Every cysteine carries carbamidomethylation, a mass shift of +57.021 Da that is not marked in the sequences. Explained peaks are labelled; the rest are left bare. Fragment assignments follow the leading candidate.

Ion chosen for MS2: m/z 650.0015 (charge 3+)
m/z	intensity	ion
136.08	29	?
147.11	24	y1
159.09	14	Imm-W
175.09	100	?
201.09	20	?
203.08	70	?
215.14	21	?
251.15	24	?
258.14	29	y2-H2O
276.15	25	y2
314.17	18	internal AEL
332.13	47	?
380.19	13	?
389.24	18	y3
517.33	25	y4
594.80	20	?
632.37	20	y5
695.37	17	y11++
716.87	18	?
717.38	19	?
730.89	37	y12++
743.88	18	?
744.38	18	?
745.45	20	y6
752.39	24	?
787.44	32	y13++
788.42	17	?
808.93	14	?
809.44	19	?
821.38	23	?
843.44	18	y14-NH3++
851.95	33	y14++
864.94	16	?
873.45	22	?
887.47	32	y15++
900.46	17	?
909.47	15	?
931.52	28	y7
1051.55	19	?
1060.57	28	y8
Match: (carb)-MAELASNKEWLDKIEK [0.95]
Formula: C85H138N22O28S | Mass error: +2.8 ppm | Backbone bonds with an ion: 13 of 15 | Protein match: Spectrin beta chain, non-erythrocytic 1 (SPTBN1, Q01082) | Position in protein: 1320-1335 | Organism: Homo sapiens | Observed mass: 1946.983 Da

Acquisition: Species: Homo sapiens. Experimental condition: strain: LoVo. Tandem mass spectra were obtained by HCD.